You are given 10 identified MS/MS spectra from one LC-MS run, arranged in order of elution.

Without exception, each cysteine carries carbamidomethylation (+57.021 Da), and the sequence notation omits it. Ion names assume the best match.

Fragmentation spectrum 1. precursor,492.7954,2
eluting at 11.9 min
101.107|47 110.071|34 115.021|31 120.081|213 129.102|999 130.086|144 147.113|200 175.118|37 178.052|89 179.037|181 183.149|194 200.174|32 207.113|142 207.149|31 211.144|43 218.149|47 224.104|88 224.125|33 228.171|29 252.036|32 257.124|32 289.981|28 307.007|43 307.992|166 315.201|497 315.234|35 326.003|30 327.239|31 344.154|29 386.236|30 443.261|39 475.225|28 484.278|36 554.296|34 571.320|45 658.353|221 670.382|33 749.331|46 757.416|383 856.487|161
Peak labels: y1-H2O = 129.102; y3 = 315.201; y8 = 757.416; y7 = 658.353; y1 = 147.113; y9 = 856.487; y1-NH3 = 130.086; a1 = 101.107; y2 = 218.149; y6 = 571.320; b2-NH3 = 211.144; y5 = 443.261; p-NH3++ = 484.278; y6-NH3 = 554.296; b7 = 670.382; a2 = 200.174; int QGA = 257.124; b3 = 327.239; y4 = 386.236; b2 = 228.171; int SQGA = 344.154
Call: KVVSQGAPAK, high, 99%
Molecular formula: C43H77N13O13; Backbone bonds with an ion: 9 of 9; Measured neutral mass: 983.576 Da

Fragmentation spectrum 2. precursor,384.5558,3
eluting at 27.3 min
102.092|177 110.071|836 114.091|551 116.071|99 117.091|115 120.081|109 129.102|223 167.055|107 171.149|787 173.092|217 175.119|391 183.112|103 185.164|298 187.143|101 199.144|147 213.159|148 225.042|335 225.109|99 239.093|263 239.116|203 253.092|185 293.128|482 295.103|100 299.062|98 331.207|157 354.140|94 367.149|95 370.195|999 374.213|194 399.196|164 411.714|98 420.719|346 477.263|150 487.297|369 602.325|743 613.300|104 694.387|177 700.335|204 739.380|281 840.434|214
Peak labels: y6++ = 370.195; imm(H) = 110.071; a2 = 171.149; y5 = 602.325; y1 = 175.119; y4 = 487.297; y7++ = 420.719; int VL-CO = 185.164; y6 = 739.380; y7 = 840.434; int TH = 239.116; y3 = 374.213; int HD = 253.092; y8++ = 477.263; int VL = 213.159; b2 = 199.144; y7-H2O++ = 411.714; int THD = 354.140
Call: VVLTHDIAQR, high, 99%
Molecular formula: C50H86N16O15; Backbone bonds with an ion: 7 of 9; Measured neutral mass: 1150.646 Da

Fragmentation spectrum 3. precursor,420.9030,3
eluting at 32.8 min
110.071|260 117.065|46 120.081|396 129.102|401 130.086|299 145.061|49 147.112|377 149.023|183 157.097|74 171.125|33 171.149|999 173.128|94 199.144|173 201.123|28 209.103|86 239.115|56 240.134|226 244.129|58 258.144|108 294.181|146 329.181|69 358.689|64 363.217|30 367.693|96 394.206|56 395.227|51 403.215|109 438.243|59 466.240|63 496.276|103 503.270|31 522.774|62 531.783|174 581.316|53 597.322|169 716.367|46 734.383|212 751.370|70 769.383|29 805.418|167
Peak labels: a2 = 171.149; y1-H2O = 129.102; imm(F) = 120.081; y1 = 147.112; y1-NH3 = 130.086; imm(H) = 110.071; int GSL-H2O = 240.134; y6 = 734.383; y10++ = 531.783; b2 = 199.144; y5 = 597.322; y7 = 805.418; y2 = 294.181; y7++ = 403.215; int GSL = 258.144; y4 = 496.276; y6++ = 367.693; int SL-CO = 173.128; int AH = 209.103; int VG = 157.097; int GSLA = 329.181; y6-H2O++ = 358.689; y10-H2O++ = 522.774; int VGS = 244.129; int HT = 239.115; y7-H2O++ = 394.206; y11++ = 581.316; y3 = 395.227; int GS = 145.061; int GS-CO = 117.065; y6-H2O = 716.367; y9++ = 503.270; int SL = 201.123
Call: VVGSLAHTTTFK, high, 99%
Molecular formula: C57H93N15O17; Backbone bonds with an ion: 10 of 11; Measured neutral mass: 1259.687 Da

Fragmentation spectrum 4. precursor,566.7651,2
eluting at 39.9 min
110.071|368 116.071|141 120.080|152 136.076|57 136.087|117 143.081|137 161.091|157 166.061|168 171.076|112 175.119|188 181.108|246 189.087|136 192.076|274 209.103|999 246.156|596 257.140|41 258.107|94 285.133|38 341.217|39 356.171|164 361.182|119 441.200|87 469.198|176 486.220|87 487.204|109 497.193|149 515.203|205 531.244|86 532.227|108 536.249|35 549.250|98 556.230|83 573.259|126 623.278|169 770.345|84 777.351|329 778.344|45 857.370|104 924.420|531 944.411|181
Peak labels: b2 = 209.103; y2 = 246.156; y8 = 924.420; imm(H) = 110.071; y7 = 777.351; a2 = 181.108; y1 = 175.119; b3 = 356.171; imm(F) = 120.080; y5 = 573.259; y3 = 361.182; y9++ = 531.244; y5-NH3 = 556.230; int HF-CO = 257.140; int HF = 285.133
Call: AHFGFPDDAR, high, 99%
Molecular formula: C51H69N15O15; Backbone bonds with an ion: 7 of 9; Measured neutral mass: 1131.516 Da

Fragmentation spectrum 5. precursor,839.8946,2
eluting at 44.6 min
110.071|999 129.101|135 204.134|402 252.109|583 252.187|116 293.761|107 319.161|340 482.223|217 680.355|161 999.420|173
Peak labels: imm(H) = 110.071; b2 = 252.109; y2 = 204.134; y3 = 319.161; y4 = 482.223; b10 = 999.420; y6 = 680.355; y1-H2O = 129.101
Call: HNFSDGAAAQVVYDGK, fairly high, 90%
Molecular formula: C73H107N21O25; Backbone bonds with an ion: 5 of 15; Measured neutral mass: 1677.775 Da

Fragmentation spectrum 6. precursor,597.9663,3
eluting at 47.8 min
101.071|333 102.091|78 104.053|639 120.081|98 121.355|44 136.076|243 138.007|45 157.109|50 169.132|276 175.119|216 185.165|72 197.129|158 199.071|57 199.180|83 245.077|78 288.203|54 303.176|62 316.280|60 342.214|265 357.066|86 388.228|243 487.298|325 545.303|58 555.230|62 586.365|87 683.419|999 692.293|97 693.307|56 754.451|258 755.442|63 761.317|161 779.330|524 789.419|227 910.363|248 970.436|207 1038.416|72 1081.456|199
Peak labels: y7 = 683.419; imm(M) = 104.053; b6 = 779.330; imm(Q) = 101.071; y5 = 487.298; int PV-CO = 169.132; y7++ = 342.214; y8 = 754.451; b7 = 910.363; imm(Y) = 136.076; y4 = 388.228; y1 = 175.119; b6-H2O = 761.317; int PV = 197.129; b5 = 692.293; y6 = 586.365; b8 = 1038.416; b9++ = 555.230; y1-H2O = 157.109
Call: RQEYDSMQAPVVGGVR, high, 99%
Molecular formula: C75H122N24O25S; Backbone bonds with an ion: 9 of 15; Measured neutral mass: 1790.877 Da

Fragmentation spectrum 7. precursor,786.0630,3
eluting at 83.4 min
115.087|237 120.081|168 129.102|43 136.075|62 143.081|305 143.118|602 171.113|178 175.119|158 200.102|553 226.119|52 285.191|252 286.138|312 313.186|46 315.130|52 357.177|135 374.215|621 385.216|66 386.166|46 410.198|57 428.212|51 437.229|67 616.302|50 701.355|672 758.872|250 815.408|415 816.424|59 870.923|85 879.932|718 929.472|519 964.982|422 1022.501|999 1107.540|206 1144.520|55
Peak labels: y20++ = 1022.501; y17++ = 879.932; y14++ = 701.355; y4 = 374.215; int GI-CO = 143.118; b3 = 200.102; y18++ = 929.472; y19++ = 964.982; y16++ = 815.408; int GID = 286.138; b2 = 143.081; a4 = 285.191; y15++ = 758.872; a2 = 115.087; y22++ = 1107.540; int GI = 171.113; y1 = 175.119; int AGID = 357.177; y17-H2O++ = 870.923; y8++ = 437.229; int RDL = 385.216; b5-H2O = 410.198; int DAGA = 315.130; b5 = 428.212; y12++ = 616.302; b4 = 313.186
Call: AAGIDAVELDGLAATDRDLDAGAR, high, 99%
Molecular formula: C97H162N30O38; Backbone bonds with an ion: 13 of 23; Measured neutral mass: 2355.167 Da

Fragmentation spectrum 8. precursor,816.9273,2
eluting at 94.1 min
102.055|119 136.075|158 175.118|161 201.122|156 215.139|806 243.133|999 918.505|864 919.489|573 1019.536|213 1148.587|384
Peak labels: b2 = 243.133; y8 = 918.505; a2 = 215.139; y10 = 1148.587; y9 = 1019.536; y1 = 175.118; int LS = 201.122; a1 = 102.055
Call: ELLEETPFAELSVR, fairly high, 90%
Molecular formula: C73H117N17O25; Backbone bonds with an ion: 5 of 13; Measured neutral mass: 1631.840 Da

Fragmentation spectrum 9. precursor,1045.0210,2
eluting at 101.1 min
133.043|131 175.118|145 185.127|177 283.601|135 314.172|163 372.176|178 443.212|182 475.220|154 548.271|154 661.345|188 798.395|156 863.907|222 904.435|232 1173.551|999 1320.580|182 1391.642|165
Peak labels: y12 = 1173.551; y9 = 904.435; y7 = 661.345; b4 = 443.212; int LEE = 372.176; b2 = 185.127; y14 = 1391.642; b3 = 314.172; y6 = 548.271
Call: ALEELAAAFPGDGWLGSAADK, fairly high, 90%
Molecular formula: C94H141N23O31; Backbone bonds with an ion: 8 of 20; Measured neutral mass: 2088.027 Da

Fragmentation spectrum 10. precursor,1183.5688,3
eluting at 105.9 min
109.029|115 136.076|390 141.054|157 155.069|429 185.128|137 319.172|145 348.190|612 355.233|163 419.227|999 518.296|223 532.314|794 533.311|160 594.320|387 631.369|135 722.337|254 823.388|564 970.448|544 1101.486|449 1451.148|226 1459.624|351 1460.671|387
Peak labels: b4 = 419.227; b5 = 532.314; b3 = 348.190; y9 = 823.388; y10 = 970.448; y11 = 1101.486; imm(Y) = 136.076; y8 = 722.337; y29-NH3++ = 1451.148; y3 = 319.172; b2 = 185.128; b6 = 631.369
Call: ALYAIVPGPGSVVGTAITDNCDYLMFTGSSATGSR, fairly high, 90%
Molecular formula: C154H242N40O52S2; Backbone bonds with an ion: 10 of 34; Measured neutral mass: 3547.685 Da

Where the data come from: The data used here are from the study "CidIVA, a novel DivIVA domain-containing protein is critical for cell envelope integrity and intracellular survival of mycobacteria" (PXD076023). Recorded for this sample: organism: Mycobacterium smegmatis; material: cell lysate immunoprecipitate; treatment: anti-FLAG pull-down; time: 12 h growth. Enzyme used for proteolysis: trypsin. Note that the data were acquired on orbitrap with HCD fragmentation.